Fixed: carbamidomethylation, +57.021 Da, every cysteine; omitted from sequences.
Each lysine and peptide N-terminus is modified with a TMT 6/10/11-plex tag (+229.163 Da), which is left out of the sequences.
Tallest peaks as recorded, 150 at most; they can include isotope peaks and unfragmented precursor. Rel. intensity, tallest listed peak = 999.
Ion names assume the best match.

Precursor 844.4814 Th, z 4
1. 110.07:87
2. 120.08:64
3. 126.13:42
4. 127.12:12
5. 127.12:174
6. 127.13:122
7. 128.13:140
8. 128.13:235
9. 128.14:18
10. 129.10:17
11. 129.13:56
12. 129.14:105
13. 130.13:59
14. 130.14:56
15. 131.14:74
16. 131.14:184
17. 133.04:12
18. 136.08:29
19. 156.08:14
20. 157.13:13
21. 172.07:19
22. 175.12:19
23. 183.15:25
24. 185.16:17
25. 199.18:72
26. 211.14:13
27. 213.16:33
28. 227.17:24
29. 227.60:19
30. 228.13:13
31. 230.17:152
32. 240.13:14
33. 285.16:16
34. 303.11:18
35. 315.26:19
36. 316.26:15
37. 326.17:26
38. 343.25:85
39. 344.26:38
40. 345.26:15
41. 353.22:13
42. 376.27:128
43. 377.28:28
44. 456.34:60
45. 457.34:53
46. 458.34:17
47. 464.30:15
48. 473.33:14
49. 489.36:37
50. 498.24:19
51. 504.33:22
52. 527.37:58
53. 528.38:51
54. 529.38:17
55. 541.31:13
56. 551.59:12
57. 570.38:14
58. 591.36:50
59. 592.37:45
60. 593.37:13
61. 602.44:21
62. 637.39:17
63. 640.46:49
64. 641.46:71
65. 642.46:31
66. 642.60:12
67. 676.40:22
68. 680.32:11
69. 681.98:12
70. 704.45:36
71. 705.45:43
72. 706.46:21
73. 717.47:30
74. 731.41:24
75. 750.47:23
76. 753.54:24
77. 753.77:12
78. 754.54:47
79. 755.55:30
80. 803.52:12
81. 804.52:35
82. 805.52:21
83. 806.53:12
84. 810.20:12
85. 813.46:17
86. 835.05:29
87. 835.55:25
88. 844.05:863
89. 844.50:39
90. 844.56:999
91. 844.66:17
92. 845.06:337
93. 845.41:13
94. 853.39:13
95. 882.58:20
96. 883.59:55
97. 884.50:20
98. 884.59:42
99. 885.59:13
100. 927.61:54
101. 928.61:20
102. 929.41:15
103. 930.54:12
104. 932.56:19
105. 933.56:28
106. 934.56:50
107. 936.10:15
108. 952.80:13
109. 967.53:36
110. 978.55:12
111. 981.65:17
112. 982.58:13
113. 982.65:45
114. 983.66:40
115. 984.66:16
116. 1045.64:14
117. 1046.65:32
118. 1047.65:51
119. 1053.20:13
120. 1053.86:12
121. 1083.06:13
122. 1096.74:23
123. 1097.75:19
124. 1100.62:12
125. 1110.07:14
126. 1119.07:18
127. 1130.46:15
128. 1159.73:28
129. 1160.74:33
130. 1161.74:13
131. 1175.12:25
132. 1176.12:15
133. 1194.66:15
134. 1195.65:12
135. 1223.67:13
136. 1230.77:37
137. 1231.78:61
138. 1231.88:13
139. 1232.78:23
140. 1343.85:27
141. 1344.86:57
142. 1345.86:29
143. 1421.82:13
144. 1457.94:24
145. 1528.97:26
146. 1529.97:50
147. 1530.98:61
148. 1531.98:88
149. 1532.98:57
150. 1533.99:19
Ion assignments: 376.27 [y1+ +K], 489.36 [y2+ +I], 602.44 [y3+ +L], 717.47 [y4+ +D], 927.61 [y6+ +PL], 464.30 [y6++], 570.38 [y8++ +LV], 637.39 [b3+ +FFL], 750.47 [b4+ +L], 967.53 [b6+ +CG], 1194.66 [b9+ +LGG], 1083.06 [b18++], 1175.12 [b20++ +AL], 110.07 [immonium H], 120.08 [immonium F], 133.04 [immonium C(cam)], 230.17 [tag ion], 126.13 [reporter], 127.12 [reporter], 127.12 [reporter], 127.13 [reporter], 128.13 [reporter], 128.13 [reporter], 128.14 [reporter], 129.13 [reporter], 129.14 [reporter], 130.13 [reporter], 130.14 [reporter], 131.14 [reporter], 131.14 [reporter], 377.28 [y1+ iso1], 928.61 [y6+ iso1], 1195.65 [b9+ iso1]
Interpretation: FFLLCGLGGIISCGTTHTALVPLDLIK
Estimated probability: 90%
Alternative assignments: n/a
Elemental formula: C150[13C]8H258N34[15N]2O40S2
Mass error: +1.6 ppm
Explained intensity: 28%
Stretches of unproven order: F1-L3, C5-G6, L7-G9, I10-T18, P22-L23
Likely co-fragmented peptide: LIALLEVLSQK (2+, m/z 843.05): 456.34 [b2+], 504.33 [y2+], 527.37 [b3+], 591.36 [y3+], 640.46 [b4+], 704.45 [y4+], 753.54 [b5+], 803.52 [y5+], 882.58 [b6+], 932.56 [y6+], 981.65 [b7+], 1045.64 [y7+]

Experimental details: The specimen is from Mus musculus. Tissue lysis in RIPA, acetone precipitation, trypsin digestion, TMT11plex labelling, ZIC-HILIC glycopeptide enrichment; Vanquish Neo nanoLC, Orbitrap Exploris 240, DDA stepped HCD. Sample details: strain: C57BL/6N; sex: male and female mixed in TMT set. Protein cleavage by trypsin. Instrument = Orbitrap Exploris 240; fragmentation = HCD.